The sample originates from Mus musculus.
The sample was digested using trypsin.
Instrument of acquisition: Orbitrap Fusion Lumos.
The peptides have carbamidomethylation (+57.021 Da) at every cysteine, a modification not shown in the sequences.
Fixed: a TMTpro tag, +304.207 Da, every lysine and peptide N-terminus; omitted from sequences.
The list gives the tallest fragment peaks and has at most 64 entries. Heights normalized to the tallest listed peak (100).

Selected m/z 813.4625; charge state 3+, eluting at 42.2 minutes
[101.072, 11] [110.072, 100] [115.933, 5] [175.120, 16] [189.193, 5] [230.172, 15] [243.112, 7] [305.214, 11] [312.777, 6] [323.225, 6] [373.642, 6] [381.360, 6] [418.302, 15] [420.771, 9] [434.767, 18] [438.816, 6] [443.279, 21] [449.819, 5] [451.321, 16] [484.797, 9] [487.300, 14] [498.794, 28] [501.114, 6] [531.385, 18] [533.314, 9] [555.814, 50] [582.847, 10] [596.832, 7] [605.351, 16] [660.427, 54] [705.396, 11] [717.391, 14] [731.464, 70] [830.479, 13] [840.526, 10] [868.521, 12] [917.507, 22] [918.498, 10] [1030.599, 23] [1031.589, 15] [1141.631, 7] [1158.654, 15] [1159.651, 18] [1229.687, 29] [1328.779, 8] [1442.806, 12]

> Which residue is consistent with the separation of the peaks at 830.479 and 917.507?
A difference of 87.028 is observed; it matches serine (S), residue mass 87.032.

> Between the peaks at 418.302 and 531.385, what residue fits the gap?
Measured gap 113.083 versus residue mass 113.084: a match to leucine or isoleucine (L/I).

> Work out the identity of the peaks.
m/z 110.072: immonium H
m/z 731.464: b4
m/z 660.427: b3
m/z 555.814: b7^2+
m/z 1229.687: y11
m/z 498.794: b6^2+
m/z 1030.599: y9
m/z 917.507: y8
m/z 531.385: b2
m/z 1159.651: y10 iso1
m/z 434.767: b5^2+
m/z 175.120: y1
m/z 605.351: b8^2+
m/z 1158.654: y10
m/z 418.302: b1
m/z 717.391: y6
m/z 487.300: y4
m/z 830.479: y7
m/z 1442.806: y13
m/z 868.521: b5
m/z 305.214: whole tag
m/z 101.072: immonium Q
m/z 840.526: a5
m/z 1141.631: y10-NH3
m/z 596.832: b8-NH3^2+

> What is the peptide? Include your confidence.
  ILEAHQNVAQLSLTEAQLR	99%

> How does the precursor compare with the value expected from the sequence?
From the calculated m/z, 813.4611, an error of +1.8 ppm follows.

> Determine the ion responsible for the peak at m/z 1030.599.
m/z 1030.599, ion y9, the last 9 residues (LSLTEAQLR), charge 1+.

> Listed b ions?
b1, b2, b3, b4, b5, b6, b7 and b8.

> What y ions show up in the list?
y1, y4, y6, y7, y8, y9, y10, y11 and y13.